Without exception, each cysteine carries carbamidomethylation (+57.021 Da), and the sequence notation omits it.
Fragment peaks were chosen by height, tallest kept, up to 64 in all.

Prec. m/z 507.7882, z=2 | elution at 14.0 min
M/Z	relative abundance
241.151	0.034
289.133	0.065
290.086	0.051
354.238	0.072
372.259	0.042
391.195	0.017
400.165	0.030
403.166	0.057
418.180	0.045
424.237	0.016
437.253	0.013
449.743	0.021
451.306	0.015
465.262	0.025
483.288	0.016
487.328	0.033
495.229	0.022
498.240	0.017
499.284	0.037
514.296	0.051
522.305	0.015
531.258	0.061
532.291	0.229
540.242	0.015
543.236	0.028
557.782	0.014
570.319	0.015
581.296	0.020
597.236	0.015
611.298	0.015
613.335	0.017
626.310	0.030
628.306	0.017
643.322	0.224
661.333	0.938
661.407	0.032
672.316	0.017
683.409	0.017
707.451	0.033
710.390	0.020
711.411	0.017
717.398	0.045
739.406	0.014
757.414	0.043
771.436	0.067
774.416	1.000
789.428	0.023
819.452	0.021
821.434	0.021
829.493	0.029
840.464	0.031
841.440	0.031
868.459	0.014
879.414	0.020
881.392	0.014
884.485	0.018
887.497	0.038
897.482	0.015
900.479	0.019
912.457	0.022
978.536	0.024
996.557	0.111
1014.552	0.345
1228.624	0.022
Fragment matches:
372.259: y_3 +KPK
532.291: y_4 +C
661.333: y_5 +E
774.416: y_6 +I
887.497: y_7 +I
241.151: b_2 +(fo)-VI
354.238: b_3 +I
868.459: b_7
840.464: a_7
289.133: int(CK)
403.166: int(IEC)
531.258: int(IECK)
Match: (fo)-VIIECKPK
Reliability: 85%
Mods: formylation on the N-terminus; Molecular formula: C45H79N11O13S; Theoretical neutral mass: 1013.5580 Da; Mass error: +3.8 ppm; Matched intensity: 58%; From protein: Contactin-1 (Cntn1, P12960); Measured neutral mass: 1013.562 Da

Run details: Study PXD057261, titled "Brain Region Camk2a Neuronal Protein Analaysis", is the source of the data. Sampled organism(s): Mus musculus. Sample conditions: extract: BONCAT-labelled protein enrichment (DBCO beads). enzyme=trypsin. Spectra were acquired on timsTOF Pro.